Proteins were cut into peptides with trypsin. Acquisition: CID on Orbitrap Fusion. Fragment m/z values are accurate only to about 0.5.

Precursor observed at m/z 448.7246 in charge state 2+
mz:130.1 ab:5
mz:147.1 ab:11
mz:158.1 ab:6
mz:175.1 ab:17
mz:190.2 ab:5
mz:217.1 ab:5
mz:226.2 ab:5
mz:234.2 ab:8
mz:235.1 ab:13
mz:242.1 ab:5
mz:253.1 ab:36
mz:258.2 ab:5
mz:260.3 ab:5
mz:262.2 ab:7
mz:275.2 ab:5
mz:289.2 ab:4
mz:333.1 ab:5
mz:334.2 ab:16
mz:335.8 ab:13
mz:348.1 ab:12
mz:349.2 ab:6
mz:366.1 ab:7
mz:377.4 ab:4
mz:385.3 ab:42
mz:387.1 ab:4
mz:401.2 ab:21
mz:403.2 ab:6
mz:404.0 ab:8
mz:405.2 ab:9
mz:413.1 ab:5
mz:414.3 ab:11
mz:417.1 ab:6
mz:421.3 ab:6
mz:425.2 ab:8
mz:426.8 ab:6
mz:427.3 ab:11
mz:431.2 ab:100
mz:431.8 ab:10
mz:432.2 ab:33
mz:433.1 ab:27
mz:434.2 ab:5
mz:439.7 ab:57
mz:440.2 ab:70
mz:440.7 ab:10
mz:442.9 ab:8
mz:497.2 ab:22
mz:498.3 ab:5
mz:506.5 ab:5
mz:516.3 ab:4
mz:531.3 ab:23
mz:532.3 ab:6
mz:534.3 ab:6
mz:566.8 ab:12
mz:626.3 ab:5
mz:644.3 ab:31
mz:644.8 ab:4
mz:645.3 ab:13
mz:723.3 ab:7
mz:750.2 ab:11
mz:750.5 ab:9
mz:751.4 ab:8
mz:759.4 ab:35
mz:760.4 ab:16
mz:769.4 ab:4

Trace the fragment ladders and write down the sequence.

The precursor sits at m/z 448.7246 with charge 2+, so the neutral mass is 895.435 Da.

y ladder as read from the C-terminus, with water plus a proton (19.018) as the base:
y1 147.1: +128.1 = K/Q
y2 262.2: +115.1 = D
y? 531.3: +269.1 = a gap (could be L/I + R, in either order)
y? 644.3: +113.0 = L/I
y? 759.4: +115.1 = D
From the last y ion up to MH+: 137.0 = H

Stepping through the b ions from the N-terminus, beginning from a proton (1.007):
b2 253.1: +252.1 = a gap (could be D + H, in either order)
b3 366.1: +113.0 = L/I
b5 534.3: +168.2 = a gap (could be A + P, in either order)
Last b ion to whole peptide (MH+, less water): 344.1 = a gap, not read here

Given the precursor mass, the b ion at 534.3 and the y ion at 262.2 break bonds that are 100.9 apart: T

What the steps support is HDL[gap 168.2]TD(K/Q); they leave the rest open. Leu and Ile weigh the same, so both are written L.

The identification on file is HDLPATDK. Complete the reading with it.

168.2 Da is PA, whose residues add up to 168.090.
Total: 895.440 Da calculated, 895.435 Da from the precursor.

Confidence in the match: 0.99
Annotated peaks:
* 130.1 = y1-NH3+
* 147.1 = y1+
* 235.1 = b2-H2O+
* 253.1 = b2+
* 262.2 = y2+
* 348.1 = b3-H2O+
* 366.1 = b3+
* 439.7 = parent-H2O++
* 516.3 = b5-H2O+
* 531.3 = y5+
* 532.3 = y5+ 13C
* 534.3 = b5+
* 626.3 = y6-H2O+
* 644.3 = y6+
* 759.4 = y7+
* 760.4 = y7+ 13C